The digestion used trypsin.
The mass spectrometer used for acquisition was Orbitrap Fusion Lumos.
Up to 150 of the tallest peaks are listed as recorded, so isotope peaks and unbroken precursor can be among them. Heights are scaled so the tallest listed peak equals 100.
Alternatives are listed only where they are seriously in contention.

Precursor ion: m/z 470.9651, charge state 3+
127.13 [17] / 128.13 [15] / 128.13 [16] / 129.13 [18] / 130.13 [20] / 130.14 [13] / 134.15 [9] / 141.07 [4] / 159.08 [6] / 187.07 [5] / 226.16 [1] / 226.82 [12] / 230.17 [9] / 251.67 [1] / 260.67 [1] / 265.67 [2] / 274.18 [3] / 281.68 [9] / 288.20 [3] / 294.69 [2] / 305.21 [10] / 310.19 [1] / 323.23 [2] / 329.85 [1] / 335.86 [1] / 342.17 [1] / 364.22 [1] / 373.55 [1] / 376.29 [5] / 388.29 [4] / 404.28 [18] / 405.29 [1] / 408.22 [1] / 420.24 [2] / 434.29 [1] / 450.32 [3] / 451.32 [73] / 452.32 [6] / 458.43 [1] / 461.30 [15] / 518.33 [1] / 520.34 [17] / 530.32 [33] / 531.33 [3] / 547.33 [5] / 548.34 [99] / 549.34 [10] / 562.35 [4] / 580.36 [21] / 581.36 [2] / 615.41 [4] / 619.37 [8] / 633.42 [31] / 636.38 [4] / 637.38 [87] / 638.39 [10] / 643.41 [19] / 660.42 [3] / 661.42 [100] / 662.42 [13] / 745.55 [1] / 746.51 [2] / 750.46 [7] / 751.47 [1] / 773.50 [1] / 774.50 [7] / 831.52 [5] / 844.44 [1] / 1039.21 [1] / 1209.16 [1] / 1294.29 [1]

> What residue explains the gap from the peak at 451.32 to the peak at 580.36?
The distance between the peaks is 129.04, which fits the residue mass of glutamate (E), 129.04.

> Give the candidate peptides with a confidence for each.
1) (+304.21)-VGSLLGEK(+304.21)	confident, 99%

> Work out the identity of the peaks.
451.32 (y1) | 226.16 (y1^2) | 580.36 (y2) | 637.38 (y3) | 750.46 (y4) | 404.28 (b1) | 461.30 (b2) | 548.34 (b3) | 661.42 (b4) | 774.50 (b5) | 831.52 (b6) | 434.29 (y1-NH3) | 562.35 (y2-H2O) | 281.68 (y2-H2O^2) | 619.37 (y3-H2O) | 310.19 (y3-H2O^2) | 530.32 (b3-H2O) | 643.41 (b4-H2O) | 376.29 (a1) | 520.34 (a3) | 633.42 (a4) | 746.51 (a5) | 159.08 (internal GE-CO) | 187.07 (internal GE) | 305.21 (cleaved tag) | 127.13 (tag reporter) | 128.13 (tag reporter) | 128.13 (tag reporter) | 129.13 (tag reporter) | 130.13 (tag reporter) | 130.14 (tag reporter) | 134.15 (tag reporter) | 405.29 (b1 M+1) | 452.32 (y1 M+1) | 531.33 (b3-H2O M+1) | 549.34 (b3 M+1) | 581.36 (y2 M+1) | 638.39 (y3 M+1) | 662.42 (b4 M+1)

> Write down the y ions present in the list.
y1, y2, y3 and y4.

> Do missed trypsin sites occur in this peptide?
It has none.

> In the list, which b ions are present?
b1, b2, b3, b4, b5 and b6.